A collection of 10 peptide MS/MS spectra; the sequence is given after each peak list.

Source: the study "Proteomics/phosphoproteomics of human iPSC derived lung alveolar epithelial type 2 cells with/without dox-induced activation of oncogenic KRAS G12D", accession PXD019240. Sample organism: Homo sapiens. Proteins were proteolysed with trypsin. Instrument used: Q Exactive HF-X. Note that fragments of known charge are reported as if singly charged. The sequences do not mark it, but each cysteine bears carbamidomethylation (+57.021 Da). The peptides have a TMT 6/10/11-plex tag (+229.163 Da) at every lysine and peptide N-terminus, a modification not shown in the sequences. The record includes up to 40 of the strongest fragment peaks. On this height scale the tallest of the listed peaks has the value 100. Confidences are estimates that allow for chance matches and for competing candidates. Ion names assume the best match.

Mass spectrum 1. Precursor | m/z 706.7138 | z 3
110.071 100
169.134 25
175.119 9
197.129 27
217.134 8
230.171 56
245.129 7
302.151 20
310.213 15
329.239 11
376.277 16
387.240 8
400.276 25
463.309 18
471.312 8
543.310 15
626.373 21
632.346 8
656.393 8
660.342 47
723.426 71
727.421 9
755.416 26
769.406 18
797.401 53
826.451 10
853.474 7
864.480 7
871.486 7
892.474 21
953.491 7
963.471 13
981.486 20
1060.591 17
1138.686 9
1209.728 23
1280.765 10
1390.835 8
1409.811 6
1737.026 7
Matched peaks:
110.071: imm. H
723.426: y4
230.171: intact tag
797.401: b5
660.342: b4
626.373: y3
302.151: int PFG
981.486: b7
463.309: y2
769.406: a5
376.277: y1
963.471: b7-H2O
217.134: int PF-CO
632.346: a4
245.129: int PF
953.491: a7
Interpretation: ATEEHPSPFGIPYSK, 99%
Mods: only the fixed ones
Calculated mass: 2117.1199 Da
Protein match: Protein FAM83G (FAM83G, A6ND36)
Protein's organism: Homo sapiens
Residues whose order the peaks leave open: A1-E4, P6-S7, P8-I11

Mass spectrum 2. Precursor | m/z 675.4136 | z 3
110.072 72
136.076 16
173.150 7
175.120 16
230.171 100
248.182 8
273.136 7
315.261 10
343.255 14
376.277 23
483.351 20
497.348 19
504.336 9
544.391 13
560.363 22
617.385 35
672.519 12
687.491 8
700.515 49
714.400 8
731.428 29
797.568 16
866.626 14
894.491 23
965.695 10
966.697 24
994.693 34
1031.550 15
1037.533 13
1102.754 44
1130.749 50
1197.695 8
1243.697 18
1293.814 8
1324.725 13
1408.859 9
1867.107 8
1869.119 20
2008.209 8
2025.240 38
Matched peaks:
230.171: intact tag
110.072: imm. H
1130.749: b6
700.515: b2
1102.754: a6
617.385: y4
731.428: y5
376.277: y1
894.491: y6
560.363: y3
497.348: b5²⁺
136.076: imm. Y
797.568: b3
1031.550: y7
343.255: b1
1324.725: y10
672.519: a2
315.261: a1
1293.814: b7
714.400: y5-NH3
Interpretation: LKPPVHYNGPSK, 99%
Mods: only the fixed ones
Calculated mass: 2023.2187 Da
Protein match: Double-stranded RNA-specific adenosine deaminase (ADAR, P55265)
Protein's organism: Homo sapiens
Residues whose order the peaks leave open: P4-V5, P10-S11

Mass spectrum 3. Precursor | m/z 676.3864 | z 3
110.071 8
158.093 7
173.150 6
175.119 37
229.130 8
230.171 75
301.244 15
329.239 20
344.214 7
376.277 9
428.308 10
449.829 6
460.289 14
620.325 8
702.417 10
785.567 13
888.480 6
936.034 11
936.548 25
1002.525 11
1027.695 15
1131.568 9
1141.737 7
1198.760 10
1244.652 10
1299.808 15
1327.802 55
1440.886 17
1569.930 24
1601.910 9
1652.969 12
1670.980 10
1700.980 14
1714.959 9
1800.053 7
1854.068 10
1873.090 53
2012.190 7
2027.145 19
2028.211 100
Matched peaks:
230.171: intact tag
2027.145: prec
460.289: y2-NH3
376.277: y1
620.325: b3
344.214: b1
Interpretation: NFELMEAEKTK, 90%
Mods: only the fixed ones
Calculated mass: 2026.1377 Da
Protein match: Erlin-1 (ERLIN1, O75477)
Protein's organism: Homo sapiens
Residues whose order the peaks leave open: F2-E3, L4-T10

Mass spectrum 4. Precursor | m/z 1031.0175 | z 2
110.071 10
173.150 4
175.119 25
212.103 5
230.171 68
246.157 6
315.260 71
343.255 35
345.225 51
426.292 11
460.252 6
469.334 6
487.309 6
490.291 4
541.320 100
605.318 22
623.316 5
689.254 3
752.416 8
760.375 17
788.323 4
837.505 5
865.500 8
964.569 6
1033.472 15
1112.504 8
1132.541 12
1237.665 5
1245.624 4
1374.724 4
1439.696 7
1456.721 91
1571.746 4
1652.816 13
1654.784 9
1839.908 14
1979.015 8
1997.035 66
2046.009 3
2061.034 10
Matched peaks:
541.320: b3-CH4SO
1456.721: y13
315.260: a1
230.171: intact tag
345.225: y3
343.255: b1
175.119: y1
605.318: b3
760.375: y6
1033.472: y9
1652.816: b13-CH4SO
1132.541: y10
426.292: b2-CH4SO
2061.034: prec
110.071: imm. H
1654.784: y15-CH4SO
752.416: b5-CH4SO
865.500: b6-CH4SO
1439.696: y13-NH3
964.569: b7-CH4SO
246.157: y2
460.252: y4
1237.665: b10-CH4SO
212.103: int PN
623.316: y5
1571.746: y14
490.291: b2
1374.724: b11-CH4SO
1245.624: y11
Interpretation: IM[Oxidation]DPNIVGSEHYDVAR, 99%
Mods: oxidation on M2
Calculated mass: 2060.0200 Da
Protein match: ATP synthase F(1) complex subunit beta, mitochondrial (ATP5F1B, P06576)
Protein's organism: Homo sapiens
Residues whose order the peaks leave open: P4-N5, G8-E10

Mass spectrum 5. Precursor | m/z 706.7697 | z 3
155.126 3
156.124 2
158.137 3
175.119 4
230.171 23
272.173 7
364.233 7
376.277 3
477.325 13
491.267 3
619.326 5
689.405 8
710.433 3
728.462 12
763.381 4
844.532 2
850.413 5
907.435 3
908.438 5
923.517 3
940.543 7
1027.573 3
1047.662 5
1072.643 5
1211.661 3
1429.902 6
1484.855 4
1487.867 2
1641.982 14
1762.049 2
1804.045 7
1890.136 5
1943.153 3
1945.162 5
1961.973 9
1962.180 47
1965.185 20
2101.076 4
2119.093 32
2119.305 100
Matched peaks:
230.171: intact tag
1641.982: b9
477.325: y2
689.405: y4
1429.902: b7
1072.643: b6
376.277: y1
844.532: b4
Interpretation: AGEKVEKPDTK, 90%
Mods: only the fixed ones
Calculated mass: 2117.2867 Da
Protein match: Large ribosomal subunit protein eL6 (RPL6, Q02878)
Protein's organism: Homo sapiens
Residues whose order the peaks leave open: A1-K4, V5-E6, P8-D9

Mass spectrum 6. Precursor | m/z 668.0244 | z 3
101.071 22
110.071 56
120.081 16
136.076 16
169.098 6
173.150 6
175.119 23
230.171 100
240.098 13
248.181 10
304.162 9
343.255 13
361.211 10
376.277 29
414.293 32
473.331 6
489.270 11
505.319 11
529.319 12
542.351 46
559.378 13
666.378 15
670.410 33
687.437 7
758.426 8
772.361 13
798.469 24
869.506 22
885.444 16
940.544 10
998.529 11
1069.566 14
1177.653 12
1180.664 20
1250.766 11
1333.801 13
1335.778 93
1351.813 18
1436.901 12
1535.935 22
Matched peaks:
230.171: intact tag
542.351: b3
670.410: b4
414.293: b2
798.469: b5
175.119: y1
101.071: imm. Q
869.506: b6
885.444: y7-CH4SO
1069.566: y9-CH4SO
772.361: y6-CH4SO
343.255: b1
998.529: y8-CH4SO
940.544: b7
304.162: y2
Interpretation: LAQQQAALLM[Oxidation]QQEER, 99%
Mods: oxidation on M10
Calculated mass: 2001.0516 Da
Protein match: Splicing factor 3B subunit 2 (SF3B2, Q13435)
Protein's organism: Homo sapiens
Residues whose order the peaks leave open: L8-E13

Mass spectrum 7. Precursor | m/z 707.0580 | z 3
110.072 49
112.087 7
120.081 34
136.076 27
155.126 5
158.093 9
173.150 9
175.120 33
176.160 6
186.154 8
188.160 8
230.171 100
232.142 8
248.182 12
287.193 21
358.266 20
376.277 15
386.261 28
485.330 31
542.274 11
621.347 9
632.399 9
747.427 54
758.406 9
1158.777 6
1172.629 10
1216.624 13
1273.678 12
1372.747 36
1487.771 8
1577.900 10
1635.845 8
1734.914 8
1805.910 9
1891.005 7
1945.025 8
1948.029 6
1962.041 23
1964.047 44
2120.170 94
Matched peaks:
230.171: intact tag
747.427: b5
1372.747: y10
120.081: imm. F
175.120: y1
485.330: b3
386.261: b2
136.076: imm. Y
287.193: b1
358.266: a2
1273.678: y9
542.274: y4
1577.900: b11
1172.629: y8
158.093: y1-NH3
632.399: b4
232.142: y2
1487.771: y11
112.087: imm. R-NH3
Interpretation: GVVFDVTSGKEFYGR, 99%
Mods: only the fixed ones
Calculated mass: 2118.1515 Da
Protein match: Neudesin (NENF, Q9UMX5)
Protein's organism: Homo sapiens
Residues whose order the peaks leave open: S8-E11, F12-Y13

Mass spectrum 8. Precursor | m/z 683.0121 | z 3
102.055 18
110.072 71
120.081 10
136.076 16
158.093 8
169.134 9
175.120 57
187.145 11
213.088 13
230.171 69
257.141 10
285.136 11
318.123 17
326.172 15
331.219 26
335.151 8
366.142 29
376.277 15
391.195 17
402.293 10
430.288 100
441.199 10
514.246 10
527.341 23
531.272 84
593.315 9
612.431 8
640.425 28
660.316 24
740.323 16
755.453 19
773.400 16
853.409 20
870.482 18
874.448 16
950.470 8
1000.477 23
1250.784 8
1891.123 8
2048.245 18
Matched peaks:
430.288: b2
531.272: y4
230.171: intact tag
175.120: y1
640.425: b4
331.219: b1
660.316: y5
527.341: b3
755.453: b5
102.055: imm. E
870.482: b6
318.123: y2-NH3
773.400: y6
874.448: y7
326.172: int PID
514.246: y4-NH3
441.199: int PIDD
402.293: a2
612.431: a4
335.151: y2
158.093: y1-NH3
Interpretation: TVPIDDSSETLEPVCR, 99%
Mods: only the fixed ones
Calculated mass: 2046.0142 Da
Protein match: Ubiquitin carboxyl-terminal hydrolase 16 (USP16, Q9Y5T5)
Protein's organism: Homo sapiens
Residues whose order the peaks leave open: S7-E9, P13-V14

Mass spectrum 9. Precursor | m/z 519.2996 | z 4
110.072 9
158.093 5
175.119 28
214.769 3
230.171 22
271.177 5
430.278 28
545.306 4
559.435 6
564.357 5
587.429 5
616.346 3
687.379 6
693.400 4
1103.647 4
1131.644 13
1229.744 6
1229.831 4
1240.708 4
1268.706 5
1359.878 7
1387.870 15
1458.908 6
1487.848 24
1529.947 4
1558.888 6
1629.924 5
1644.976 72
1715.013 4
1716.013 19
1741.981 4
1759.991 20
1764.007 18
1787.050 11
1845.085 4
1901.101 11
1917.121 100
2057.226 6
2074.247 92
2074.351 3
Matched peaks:
230.171: intact tag
1131.644: b6
110.072: imm. H
1268.706: b7
564.357: y3
693.400: y4
1240.708: a7
1103.647: a6
Interpretation: NEEATKHLETSK, 90%
Mods: only the fixed ones
Calculated mass: 2073.1675 Da
Protein match: RNA-binding protein FXR2 (FXR2, P51116)
Protein's organism: Homo sapiens
Residues whose order the peaks leave open: N1-K6, T10-K12

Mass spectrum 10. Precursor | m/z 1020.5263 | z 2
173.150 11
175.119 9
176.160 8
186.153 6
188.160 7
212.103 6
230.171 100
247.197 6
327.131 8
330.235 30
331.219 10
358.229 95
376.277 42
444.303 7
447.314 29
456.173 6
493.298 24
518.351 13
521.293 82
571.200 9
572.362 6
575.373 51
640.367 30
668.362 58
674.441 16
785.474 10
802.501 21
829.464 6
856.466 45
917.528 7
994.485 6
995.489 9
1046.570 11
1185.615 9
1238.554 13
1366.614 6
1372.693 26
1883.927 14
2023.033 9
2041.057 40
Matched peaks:
230.171: intact tag
358.229: b1
521.293: b2
668.362: b3
575.373: y4
376.277: y1
330.235: a1
640.367: a3
447.314: y2
1372.693: y11
493.298: a2
802.501: y6
674.441: y5
518.351: y3
1238.554: b8
1046.570: y8
785.474: y6-NH3
571.200: int PNDED
327.131: int PND
917.528: y7
1366.614: b9
456.173: int PNDE
994.485: b6
212.103: int PN
Interpretation: QYFPNDEDQVGAAK, 99%
Mods: only the fixed ones
Calculated mass: 2039.0366 Da
Protein match: Prolyl 4-hydroxylase subunit alpha-1 (P4HA1, P13674)
Protein's organism: Homo sapiens
Residues whose order the peaks leave open: P4-D6